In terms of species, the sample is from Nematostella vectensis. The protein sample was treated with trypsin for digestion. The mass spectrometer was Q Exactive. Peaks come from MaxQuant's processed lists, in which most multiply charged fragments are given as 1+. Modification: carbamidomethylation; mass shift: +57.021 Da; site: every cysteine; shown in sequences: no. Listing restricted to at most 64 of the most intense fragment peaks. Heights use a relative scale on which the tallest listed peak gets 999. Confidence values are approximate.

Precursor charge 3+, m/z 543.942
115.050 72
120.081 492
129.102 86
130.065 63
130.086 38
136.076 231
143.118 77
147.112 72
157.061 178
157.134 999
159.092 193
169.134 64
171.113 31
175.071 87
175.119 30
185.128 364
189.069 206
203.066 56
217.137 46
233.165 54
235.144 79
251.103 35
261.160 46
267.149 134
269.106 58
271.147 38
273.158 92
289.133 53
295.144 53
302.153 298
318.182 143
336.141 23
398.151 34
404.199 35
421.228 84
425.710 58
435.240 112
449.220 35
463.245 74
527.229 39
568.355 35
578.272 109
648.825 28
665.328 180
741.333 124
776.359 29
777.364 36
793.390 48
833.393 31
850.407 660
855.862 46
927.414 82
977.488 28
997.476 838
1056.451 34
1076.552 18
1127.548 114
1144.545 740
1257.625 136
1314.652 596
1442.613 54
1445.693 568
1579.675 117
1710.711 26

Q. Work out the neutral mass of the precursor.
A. Taking the proton mass 1.00728 off the m/z and then multiplying by 3 gives 1628.804 Da.

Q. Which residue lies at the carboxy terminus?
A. That is lysine (K).

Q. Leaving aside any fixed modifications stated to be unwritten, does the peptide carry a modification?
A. Negative.

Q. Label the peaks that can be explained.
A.
* 120.081 = Imm-F
* 129.102 = y1-H2O
* 130.086 = y1-NH3
* 143.118 = int(GL-CO)
* 147.112 = y1
* 157.134 = a2
* 171.113 = int(GL)
* 185.128 = b2
* 189.069 = int(MG)
* 233.165 = int(LF-CO)
* 261.160 = int(LF)
* 267.149 = int(FF-CO)
* 289.133 = int(CK)
* 295.144 = int(FF)
* 302.153 = int(LMG)
* 318.182 = int(GLF)
* 425.710 = y7++
* 435.240 = y3
* 449.220 = int(MGLF)
* 648.825 = y11-H2O++
* 665.328 = y5
* 776.359 = y6-NH3
* 793.390 = y6
* 850.407 = y7
* 997.476 = y8
* 1144.545 = y9
* 1257.625 = y10
* 1314.652 = y11
* 1445.693 = y12

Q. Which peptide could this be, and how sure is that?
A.
1) ALMGLFFGQTECKK (0.99)

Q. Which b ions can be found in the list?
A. b2.

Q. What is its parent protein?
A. enoyl-CoA hydratase (NEMVEDRAFT_v1g189124, A7SF39), residues 349 to 362.